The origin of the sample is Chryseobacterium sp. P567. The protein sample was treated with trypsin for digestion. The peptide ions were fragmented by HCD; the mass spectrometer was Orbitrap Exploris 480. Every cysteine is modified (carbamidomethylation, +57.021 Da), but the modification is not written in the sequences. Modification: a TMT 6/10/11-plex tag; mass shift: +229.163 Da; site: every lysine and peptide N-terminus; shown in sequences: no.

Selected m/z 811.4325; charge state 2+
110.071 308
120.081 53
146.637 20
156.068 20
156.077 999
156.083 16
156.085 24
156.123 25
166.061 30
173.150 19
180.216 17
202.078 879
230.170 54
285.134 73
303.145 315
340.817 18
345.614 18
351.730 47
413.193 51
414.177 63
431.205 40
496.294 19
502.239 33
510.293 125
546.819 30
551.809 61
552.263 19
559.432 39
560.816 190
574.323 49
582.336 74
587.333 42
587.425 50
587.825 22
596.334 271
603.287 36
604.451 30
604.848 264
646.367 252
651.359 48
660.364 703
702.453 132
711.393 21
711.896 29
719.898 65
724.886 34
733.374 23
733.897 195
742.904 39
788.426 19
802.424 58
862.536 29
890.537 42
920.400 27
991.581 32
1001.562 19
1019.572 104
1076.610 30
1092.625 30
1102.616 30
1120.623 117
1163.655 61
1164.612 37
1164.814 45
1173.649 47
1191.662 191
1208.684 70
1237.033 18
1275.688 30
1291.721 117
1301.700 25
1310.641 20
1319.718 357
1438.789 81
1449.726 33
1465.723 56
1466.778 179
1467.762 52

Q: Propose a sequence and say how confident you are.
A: KDSTETAQFH
Probability: 0.99

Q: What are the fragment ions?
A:
* 156.077 = y1
* 303.145 = y2
* 431.205 = y3
* 502.239 = y4
* 603.287 = y5
* 920.400 = y8
* 587.425 = b1
* 702.453 = b2
* 890.537 = b4
* 1019.572 = b5
* 510.293 = b5(2+)
* 1120.623 = b6
* 560.816 = b6(2+)
* 1191.662 = b7
* 596.334 = b7(2+)
* 1319.718 = b8
* 660.364 = b8(2+)
* 1466.778 = b9
* 733.897 = b9(2+)
* 285.134 = y2-H2O
* 413.193 = y3-H2O
* 414.177 = y3-NH3
* 1001.562 = b5-H2O
* 1102.616 = b6-H2O
* 551.809 = b6-H2O(2+)
* 1173.649 = b7-H2O
* 587.333 = b7-H2O(2+)
* 587.825 = b7-NH3(2+)
* 1301.700 = b8-H2O
* 651.359 = b8-H2O(2+)
* 724.886 = b9-H2O(2+)
* 559.432 = a1
* 862.536 = a4
* 991.581 = a5
* 1092.625 = a6
* 1291.721 = a8
* 1438.789 = a9
* 802.424 = p-H2O(2+)
* 110.071 = immonium H
* 120.081 = immonium F
* 230.170 = intact tag

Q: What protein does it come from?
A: Isocitrate lyase (aceA, A0AAD0YW97, Chryseobacterium indologenes), residues 417 to 426 (not unique: other genes encoding it, 3).

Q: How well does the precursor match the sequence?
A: Calculated m/z 811.4329 implies an error of -0.5 ppm.

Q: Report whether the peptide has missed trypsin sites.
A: Yes, 1; the enzyme did not cut after K1.

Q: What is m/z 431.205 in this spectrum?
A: You are looking at y3 at m/z 431.205, which corresponds to the last 3 residues (QFH), charge 1+.